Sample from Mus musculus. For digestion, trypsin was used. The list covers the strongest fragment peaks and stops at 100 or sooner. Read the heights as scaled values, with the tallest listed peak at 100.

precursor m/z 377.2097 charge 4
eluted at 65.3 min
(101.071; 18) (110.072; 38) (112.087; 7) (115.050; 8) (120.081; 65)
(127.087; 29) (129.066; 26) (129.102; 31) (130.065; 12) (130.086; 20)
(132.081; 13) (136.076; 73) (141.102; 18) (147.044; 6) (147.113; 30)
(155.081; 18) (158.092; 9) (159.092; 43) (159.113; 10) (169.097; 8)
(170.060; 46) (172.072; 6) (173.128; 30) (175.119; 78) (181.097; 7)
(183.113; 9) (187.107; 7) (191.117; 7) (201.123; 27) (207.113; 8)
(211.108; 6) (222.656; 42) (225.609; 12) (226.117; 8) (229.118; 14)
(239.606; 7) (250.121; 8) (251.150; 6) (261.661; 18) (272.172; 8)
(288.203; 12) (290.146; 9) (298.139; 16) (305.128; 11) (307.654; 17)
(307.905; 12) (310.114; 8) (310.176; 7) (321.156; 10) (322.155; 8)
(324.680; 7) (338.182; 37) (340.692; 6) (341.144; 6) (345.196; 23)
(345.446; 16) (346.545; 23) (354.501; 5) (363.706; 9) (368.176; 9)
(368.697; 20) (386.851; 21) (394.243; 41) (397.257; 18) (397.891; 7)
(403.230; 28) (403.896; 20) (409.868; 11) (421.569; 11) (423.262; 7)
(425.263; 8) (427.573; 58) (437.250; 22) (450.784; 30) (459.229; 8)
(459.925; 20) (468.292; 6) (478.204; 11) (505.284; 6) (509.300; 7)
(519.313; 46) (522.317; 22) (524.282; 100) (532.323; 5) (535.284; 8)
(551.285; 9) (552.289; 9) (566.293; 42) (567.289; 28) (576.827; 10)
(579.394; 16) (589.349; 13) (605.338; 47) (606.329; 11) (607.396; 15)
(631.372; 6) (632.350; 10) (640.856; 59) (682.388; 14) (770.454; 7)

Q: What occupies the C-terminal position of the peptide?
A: Arginine, symbol R.

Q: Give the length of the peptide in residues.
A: Its length is 14 residues.

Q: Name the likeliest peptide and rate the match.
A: AGPAGDHITLELRR (high)

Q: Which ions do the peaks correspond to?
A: 175.119 y_1 | 640.856 y_11^2 | 427.573 y_11^3 | 605.338 y_10^2 | 519.313 y_8^2 | 222.656 y_3^2 | 394.243 y_6^2 | 110.072 immonium H | 450.784 y_7^2 | 129.066 b_2 | 346.545 y_8^3 | 345.196 y_12^4 | 403.896 y_10^3 | 459.925 y_12^3 | 101.071 a_2 | 345.446 y_12^4 M+1 | 478.204 internal PAGDH | 576.827 y_9^2 | 158.092 y_1-NH3 | 310.114 internal GDH | 226.117 b_3 | 770.454 y_6-NH3 | 112.087 immonium R-NH3 | 341.144 internal PAGD